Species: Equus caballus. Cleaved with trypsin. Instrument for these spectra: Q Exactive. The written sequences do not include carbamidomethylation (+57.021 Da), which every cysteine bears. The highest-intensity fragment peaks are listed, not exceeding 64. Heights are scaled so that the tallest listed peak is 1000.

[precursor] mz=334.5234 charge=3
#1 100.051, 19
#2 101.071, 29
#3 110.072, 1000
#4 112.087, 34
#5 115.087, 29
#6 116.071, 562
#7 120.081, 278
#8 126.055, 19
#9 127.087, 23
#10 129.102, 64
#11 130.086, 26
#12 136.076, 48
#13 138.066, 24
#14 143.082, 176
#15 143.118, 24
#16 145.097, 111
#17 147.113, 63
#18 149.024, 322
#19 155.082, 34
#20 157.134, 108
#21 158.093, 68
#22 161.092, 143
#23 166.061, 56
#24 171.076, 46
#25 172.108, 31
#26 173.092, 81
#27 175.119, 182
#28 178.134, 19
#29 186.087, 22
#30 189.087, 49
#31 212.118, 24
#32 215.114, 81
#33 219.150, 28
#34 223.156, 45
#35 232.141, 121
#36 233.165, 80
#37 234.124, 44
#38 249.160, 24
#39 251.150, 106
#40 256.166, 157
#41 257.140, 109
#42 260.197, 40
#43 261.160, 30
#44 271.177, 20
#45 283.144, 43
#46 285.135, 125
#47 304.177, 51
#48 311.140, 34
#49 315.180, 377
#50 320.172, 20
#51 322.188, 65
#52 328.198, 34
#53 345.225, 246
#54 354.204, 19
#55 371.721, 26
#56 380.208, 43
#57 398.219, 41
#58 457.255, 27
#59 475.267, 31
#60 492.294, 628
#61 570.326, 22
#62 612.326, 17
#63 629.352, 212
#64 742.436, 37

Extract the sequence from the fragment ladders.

The neutral mass calculated from the precursor m/z 334.5234 and charge 3+ is 1000.548 Da.

The y ladder begins at 19.018 (water plus a proton) and is read from the C-terminus:
y1 175.119: +156.101 = R
y2 232.141: +57.022 = G
y3 345.225: +113.084 = L/I
y4 492.294: +147.069 = F
y5 629.352: +137.058 = H
y6 742.436: +113.084 = L/I
From the last y ion to the whole peptide (MH+): 259.12 = a gap that may be K + M (this step gives no order)

From these steps alone: [259.12]LHFLGR. Each L may be isoleucine.

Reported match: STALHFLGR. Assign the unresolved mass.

259.12 = STA (calculated 259.117)
The peptide's calculated mass is 1000.545 Da.

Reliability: 99%
Annotated peaks:
ion	m/z
immonium H	110.072
immonium R-NH3	112.087
immonium F	120.081
int. TA-CO	145.097
int. TA-H2O	155.082
y1-NH3	158.093
a2	161.092
b2-H2O	171.076
int. TA	173.092
y1	175.119
b2	189.087
y2-NH3	215.114
int. LH-CO	223.156
y2	232.141
int. FL-CO	233.165
int. LH	251.150
int. HF-CO	257.140
int. FL	261.160
int. HF	285.135
y5++	315.180
int. ALH	322.188
y3-NH3	328.198
y3	345.225
y6++	371.721
int. LHF	398.219
y4-NH3	475.267
y4	492.294
y5-NH3	612.326
y5	629.352
y6	742.436